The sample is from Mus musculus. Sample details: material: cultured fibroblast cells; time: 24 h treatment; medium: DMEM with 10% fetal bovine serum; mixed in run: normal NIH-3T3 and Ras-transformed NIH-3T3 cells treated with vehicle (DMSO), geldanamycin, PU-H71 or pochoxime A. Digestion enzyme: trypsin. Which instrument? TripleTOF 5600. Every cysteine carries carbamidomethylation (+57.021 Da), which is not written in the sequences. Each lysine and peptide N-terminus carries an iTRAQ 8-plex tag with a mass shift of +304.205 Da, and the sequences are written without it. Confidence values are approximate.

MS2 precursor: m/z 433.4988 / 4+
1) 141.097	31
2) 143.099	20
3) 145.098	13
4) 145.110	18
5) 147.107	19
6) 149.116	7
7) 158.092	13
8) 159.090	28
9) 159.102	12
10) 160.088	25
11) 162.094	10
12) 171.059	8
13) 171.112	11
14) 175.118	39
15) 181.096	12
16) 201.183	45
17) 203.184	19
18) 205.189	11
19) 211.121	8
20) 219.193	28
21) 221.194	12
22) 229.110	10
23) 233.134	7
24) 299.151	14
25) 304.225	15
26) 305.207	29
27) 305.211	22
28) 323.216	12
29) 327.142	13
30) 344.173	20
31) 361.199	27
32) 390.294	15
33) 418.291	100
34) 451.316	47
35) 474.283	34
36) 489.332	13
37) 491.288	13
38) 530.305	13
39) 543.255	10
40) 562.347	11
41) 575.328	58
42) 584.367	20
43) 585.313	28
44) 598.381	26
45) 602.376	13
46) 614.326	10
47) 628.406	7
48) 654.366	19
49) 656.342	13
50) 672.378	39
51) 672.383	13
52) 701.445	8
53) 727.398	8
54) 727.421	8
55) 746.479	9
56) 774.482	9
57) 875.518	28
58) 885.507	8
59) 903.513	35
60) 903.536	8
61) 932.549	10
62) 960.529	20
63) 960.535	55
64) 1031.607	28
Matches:
* IAREEGVPTLWR | 0.99
PTMs: only the fixed ones | Protein match: Mitochondrial 2-oxoglutarate/malate carrier protein (Slc25a11, Q9CR62) | Residues: 171-182 | Organism: Mus musculus | Precursor neutral mass: 1729.966 Da
Fragment assignments:
175.118,y1
361.199,y2
474.283,y3
575.328,y4
672.383,y5
418.291,b1
489.332,b2
323.216,b3++
774.482,b4
903.513,b5
960.535,b6
530.305,b7++
158.092,y1-NH3
344.173,y2-NH3
654.366,y5-H2O
628.406,b3-NH3
885.507,b5-H2O
390.294,a1
746.479,a4
875.518,a5
159.090,immonium W
305.211,cleaved tag